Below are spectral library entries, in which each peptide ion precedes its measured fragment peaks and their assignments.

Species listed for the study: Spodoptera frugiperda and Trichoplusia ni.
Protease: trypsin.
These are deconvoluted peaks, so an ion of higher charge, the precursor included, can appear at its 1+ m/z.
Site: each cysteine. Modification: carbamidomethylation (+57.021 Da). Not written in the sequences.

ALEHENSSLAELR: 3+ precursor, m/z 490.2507
120.08/2.9
129.10/23.3
133.37/2.0
134.85/2.0
136.08/5.2
147.11/5.3
157.13/18.7 <a2+>
157.15/2.3
158.09/4.5 <y1-NH3+>
167.06/3.1
167.81/2.2
173.13/2.9
175.12/24.7 <y1+>
178.23/12.0
185.13/4.7 <b2+>
197.17/4.5
199.18/4.8
215.14/11.6
228.13/3.0
235.12/16.0
245.08/3.9
246.16/4.9
246.18/3.1
252.57/3.0
262.14/2.9
267.11/10.4 <internal EH>
271.18/5.4 <y2-NH3+>
278.25/2.7
288.20/31.8 <y2+>
303.27/2.6
346.49/3.2
362.71/3.7
401.99/14.6
417.19/3.9
417.25/22.9 <y3+>
419.00/11.5
420.00/48.3
427.19/9.3
451.23/3.9 <b4+>
484.23/3.9
488.28/100.0 <y4+>
504.24/12.4
510.20/3.7 <internal EHEN>
556.76/3.1
578.30/3.8 <y10++>
580.27/10.2 <b5+>
596.31/2.9
601.37/49.3 <y5+>
613.78/3.3
619.27/17.8
633.82/3.3
670.31/3.2
670.82/10.4
688.40/15.6 <y6+>
694.31/9.1 <b6+>
706.80/3.5
716.32/85.6
763.34/10.5 <b7-H2O+>
766.34/3.9
781.35/8.4 <b7+>
832.36/9.2
833.35/4.8
850.36/23.9 <b8-H2O+>
853.39/3.6
868.39/20.4 <b8+>
950.42/5.1
950.44/15.6
Probability correct: 0.99

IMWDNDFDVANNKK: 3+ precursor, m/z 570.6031
120.08/23.1 <imm F>
124.11/2.9
129.10/11.4 <y1-H2O+>
130.07/9.9
130.09/2.5 <y1-NH3+>
132.08/2.5
147.11/9.1 <y1+>
158.06/2.0
159.09/52.4 <imm W>
169.13/94.0
170.06/8.3
172.12/2.3
173.13/29.6
178.24/9.2
185.16/7.2
187.09/2.3
197.13/8.1
201.12/5.9
202.08/2.0 <internal DN-CO>
217.08/4.6
217.14/100.0 <a2+>
226.12/3.2
230.08/8.6 <internal DN>
233.16/2.8
237.13/2.3
240.13/2.8
243.15/2.5 <internal NK>
245.13/16.5 <b2+>
257.16/10.7
258.14/28.0
267.15/13.9
275.17/27.3
275.21/5.9 <y2+>
285.09/15.9
290.13/20.4 <internal MW-CO>
295.14/5.7
296.15/9.0
302.11/14.2 <internal WD>
318.13/9.4 <internal MW>
329.19/3.0
345.10/11.8 <internal DND>
372.23/2.7 <y3-NH3+>
389.25/6.1 <y3+>
394.72/2.1 <y7++>
399.13/3.2
416.15/2.5 <internal WDN>
422.24/2.5
423.25/6.2
424.21/9.1
433.15/6.6 <internal MWD>
458.24/2.2
468.25/2.1 <y8++>
486.27/3.4 <y4-NH3+>
492.17/7.1 <internal DNDF>
503.29/17.7 <y4+>
505.18/2.1
514.16/13.9
531.19/13.1 <internal WDND>
538.78/2.6
553.27/2.2
557.30/3.6 <y5-NH3+>
574.33/59.4 <y5+>
619.33/3.1
632.29/2.2
644.30/2.9
645.41/2.2
656.38/2.4 <y6-NH3+>
662.22/3.2
673.40/42.1 <y6+>
690.35/2.7
692.99/2.3
693.65/3.4
732.43/16.3
771.39/2.0
775.33/3.5
776.26/2.3
788.43/50.9 <y7+>
793.28/5.9
799.87/2.9
831.49/3.3
850.85/2.1
859.37/2.8
904.40/3.0
918.46/2.5 <y8-NH3+>
928.54/28.7
928.56/11.9
935.49/46.6 <y8+>
1005.43/14.2
1050.52/29.2 <y9+>
1075.53/2.0
1147.54/10.0 <y10-NH3+>
1164.57/43.5 <y10+>
1262.57/13.7 <y11-NH3+>
1279.59/89.2 <y11+>
1291.58/3.6
1431.62/10.0
1448.64/47.9 <y12-NH3+>
1465.67/82.1 <y12+>
1467.65/2.1
1596.70/30.4 <y13+>
Probability correct: 0.99

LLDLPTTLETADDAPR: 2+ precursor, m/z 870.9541
171.11/1.4 <internal PT-CO>
175.12/1.1 <y1+>
199.11/1.7 <internal PT>
199.18/10.1 <a2+>
201.12/2.2 <internal LD-CO>
227.18/9.7 <b2+>
229.12/1.7 <internal LD>
255.15/1.2 <y2-NH3+>
272.17/2.7 <y2+>
282.15/3.0 <internal PTT-H2O>
300.16/1.8 <internal PTT>
342.20/59.5 <b3+>
413.24/1.4 <internal LPTT>
427.29/3.9 <a4+>
439.25/1.5 <internal LDLP>
455.29/1.7 <b4+>
458.24/6.8 <y4+>
542.28/1.1 <internal PTTLE>
573.26/2.0 <y5+>
634.81/1.1 <y12-H2O++>
643.82/5.5 <y12++>
644.31/5.3 <y6+>
745.35/10.1 <y7+>
856.38/2.1 <y8-H2O+>
874.39/14.9 <y8+>
881.48/1.2
987.47/12.0 <y9+>
1088.52/13.2 <y10+>
1189.57/13.0 <y11+>
1199.56/1.7
1242.59/2.8
1250.60/2.1
1268.61/4.5 <y12-H2O+>
1286.62/100.0 <y12+>
1288.60/1.3
1399.71/7.0 <y13+>
1514.73/10.8 <y14+>
Probability correct: 0.99